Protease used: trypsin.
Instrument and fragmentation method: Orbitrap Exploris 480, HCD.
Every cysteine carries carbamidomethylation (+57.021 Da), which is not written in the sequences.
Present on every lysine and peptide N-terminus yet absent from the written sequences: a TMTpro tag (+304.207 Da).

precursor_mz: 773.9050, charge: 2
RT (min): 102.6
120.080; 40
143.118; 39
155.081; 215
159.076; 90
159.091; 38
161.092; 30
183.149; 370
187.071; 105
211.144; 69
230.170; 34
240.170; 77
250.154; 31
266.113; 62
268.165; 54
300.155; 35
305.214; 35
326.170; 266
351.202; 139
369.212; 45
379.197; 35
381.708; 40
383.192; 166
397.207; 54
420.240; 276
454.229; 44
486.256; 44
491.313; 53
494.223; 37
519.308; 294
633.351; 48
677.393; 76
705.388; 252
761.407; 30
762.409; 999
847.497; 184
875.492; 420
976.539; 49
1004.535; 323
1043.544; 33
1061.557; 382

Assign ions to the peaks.
161.092: y(2)
486.256: y(5)
420.240: b(1)
519.308: b(2)
705.388: b(3)
762.409: b(4)
875.492: b(5)
1004.535: b(6)
1061.557: b(7)
1043.544: b(7)-H2O
491.313: a(2)
677.393: a(3)
847.497: a(5)
976.539: a(6)
155.081: int GP
159.076: int EG-CO
183.149: int PI-CO
187.071: int EG
211.144: int PI
268.165: int GPI
300.155: int GIE
326.170: int PID
383.192: int GPID
397.207: int IEGP
159.091: immonium W
305.214: tag ion

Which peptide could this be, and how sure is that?
1) DVWGIEGPIDAA, probability 99%